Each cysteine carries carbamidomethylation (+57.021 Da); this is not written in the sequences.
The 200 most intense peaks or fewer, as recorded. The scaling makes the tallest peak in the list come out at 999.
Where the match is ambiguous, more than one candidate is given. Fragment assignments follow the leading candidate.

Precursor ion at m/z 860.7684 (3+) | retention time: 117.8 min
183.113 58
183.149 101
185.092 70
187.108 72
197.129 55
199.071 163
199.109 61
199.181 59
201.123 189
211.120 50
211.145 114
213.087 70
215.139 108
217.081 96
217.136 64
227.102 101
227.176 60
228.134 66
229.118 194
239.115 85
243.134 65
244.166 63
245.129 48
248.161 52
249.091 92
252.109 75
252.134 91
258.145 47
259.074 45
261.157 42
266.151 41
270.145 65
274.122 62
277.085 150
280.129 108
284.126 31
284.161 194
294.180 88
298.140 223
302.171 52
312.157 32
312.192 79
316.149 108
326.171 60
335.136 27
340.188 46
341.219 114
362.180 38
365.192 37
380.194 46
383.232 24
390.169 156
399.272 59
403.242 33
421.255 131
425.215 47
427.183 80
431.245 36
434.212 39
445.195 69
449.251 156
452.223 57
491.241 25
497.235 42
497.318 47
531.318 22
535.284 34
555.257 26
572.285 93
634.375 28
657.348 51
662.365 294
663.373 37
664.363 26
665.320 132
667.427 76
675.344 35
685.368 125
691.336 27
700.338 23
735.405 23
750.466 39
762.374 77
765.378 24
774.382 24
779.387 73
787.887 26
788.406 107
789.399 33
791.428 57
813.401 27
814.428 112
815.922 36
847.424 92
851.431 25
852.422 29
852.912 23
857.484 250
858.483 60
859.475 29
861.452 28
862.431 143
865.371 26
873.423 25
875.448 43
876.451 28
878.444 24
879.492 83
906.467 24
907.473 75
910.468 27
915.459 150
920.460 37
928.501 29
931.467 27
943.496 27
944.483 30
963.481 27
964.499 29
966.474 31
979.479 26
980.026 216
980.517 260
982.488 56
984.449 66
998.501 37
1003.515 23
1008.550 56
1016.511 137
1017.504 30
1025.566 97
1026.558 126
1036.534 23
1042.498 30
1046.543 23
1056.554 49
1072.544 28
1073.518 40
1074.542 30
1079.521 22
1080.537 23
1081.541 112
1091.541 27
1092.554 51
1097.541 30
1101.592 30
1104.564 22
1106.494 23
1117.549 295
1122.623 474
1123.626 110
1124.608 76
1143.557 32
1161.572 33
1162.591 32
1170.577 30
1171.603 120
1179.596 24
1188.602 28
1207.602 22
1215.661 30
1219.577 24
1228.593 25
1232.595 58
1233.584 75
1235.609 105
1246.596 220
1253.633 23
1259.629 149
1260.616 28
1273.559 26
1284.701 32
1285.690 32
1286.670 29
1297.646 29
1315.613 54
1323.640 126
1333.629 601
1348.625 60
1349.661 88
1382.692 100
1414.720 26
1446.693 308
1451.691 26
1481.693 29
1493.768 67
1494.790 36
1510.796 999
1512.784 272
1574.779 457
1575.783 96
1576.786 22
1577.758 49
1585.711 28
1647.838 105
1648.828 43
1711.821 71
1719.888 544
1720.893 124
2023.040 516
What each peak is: 244.166 (y2 +PK), 341.219 (y3 +P), 497.318 (y4 +R), 667.427 (y6 +GI), 943.496 (y8 +EM[Oxidation]), 1072.544 (y9 +E), 1235.609 (y10 +Y), 1574.779 (y13 +PEL), 787.887 (y13++), 1711.821 (y14 +H), 963.481 (y16++ +LT), 2023.040 (y17 +P), 217.081 (b2 +ES), 316.149 (b3 +V), 445.195 (b4 +E), 1232.595 (b11), 1042.498 (b18++), 750.466 (y7-CH4SO), 1008.550 (y9-CH4SO), 1171.603 (y10-CH4SO), 1284.701 (y11-CH4SO), 1510.796 (y13-CH4SO), 779.387 (y13-NH3++), 1647.838 (y14-CH4SO), 847.424 (y14-H2O++), 1003.515 (y17-NH3++), 199.071 (b2-H2O), 298.140 (b3-H2O), 427.183 (b4-H2O), 1575.783 (y13 M+1), 1576.786 (y13 M+2), 1648.828 (y14-CH4SO M+1)
ID: ESVELPLTHPELYEEM[Oxidation]GIRPPK
Reliability: confident, 99%
Theoretical neutral mass: 2579.2941 Da
Mass error: -4.2 ppm
Matched intensity: 24%
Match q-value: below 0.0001
Measured neutral mass: 2579.283 Da

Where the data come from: The sample under study is from Schistosoma mansoni. The proteins underwent trypsin digestion.